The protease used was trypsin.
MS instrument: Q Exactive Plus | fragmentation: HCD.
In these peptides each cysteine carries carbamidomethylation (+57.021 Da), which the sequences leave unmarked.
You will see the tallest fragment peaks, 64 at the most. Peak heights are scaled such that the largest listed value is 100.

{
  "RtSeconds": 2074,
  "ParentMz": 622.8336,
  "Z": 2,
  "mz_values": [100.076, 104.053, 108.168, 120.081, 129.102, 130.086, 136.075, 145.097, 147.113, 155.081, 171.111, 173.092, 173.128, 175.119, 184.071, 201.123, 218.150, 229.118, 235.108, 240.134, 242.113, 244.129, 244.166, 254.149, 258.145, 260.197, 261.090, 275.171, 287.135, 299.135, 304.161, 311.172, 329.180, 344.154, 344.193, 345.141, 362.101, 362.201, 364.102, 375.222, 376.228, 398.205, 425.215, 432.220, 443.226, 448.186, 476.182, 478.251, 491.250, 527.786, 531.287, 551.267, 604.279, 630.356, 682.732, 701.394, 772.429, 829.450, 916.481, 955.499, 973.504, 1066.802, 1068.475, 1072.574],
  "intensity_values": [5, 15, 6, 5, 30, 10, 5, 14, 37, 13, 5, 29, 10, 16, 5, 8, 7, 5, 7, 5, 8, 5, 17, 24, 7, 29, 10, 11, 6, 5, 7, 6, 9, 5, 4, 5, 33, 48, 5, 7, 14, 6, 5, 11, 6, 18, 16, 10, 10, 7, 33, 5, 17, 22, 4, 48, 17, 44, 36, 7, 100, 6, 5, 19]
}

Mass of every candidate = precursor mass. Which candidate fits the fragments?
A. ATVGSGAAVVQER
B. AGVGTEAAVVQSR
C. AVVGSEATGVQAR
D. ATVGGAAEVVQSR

A fits best.

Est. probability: 0.99
Labelled peaks: 145.097 a2, 155.081 b2-H2O, 171.111 int(AV), 173.092 b2, 173.128 int(TV-CO), 175.119 y1, 201.123 int(TV), 240.134 int(TVG-H2O), 244.129 int(VGS), 244.166 a3, 254.149 b3-H2O, 258.145 int(TVG), 287.135 y2-NH3, 304.161 y2, 311.172 b4-H2O, 329.180 b4, 398.205 b5-H2O, 432.220 y3, 478.251 y10-H2O^2, 527.786 y11-H2O^2, 531.287 y4, 630.356 y5, 701.394 y6, 772.429 y7, 829.450 y8, 916.481 y9, 955.499 y10-H2O, 973.504 y10, 1072.574 y11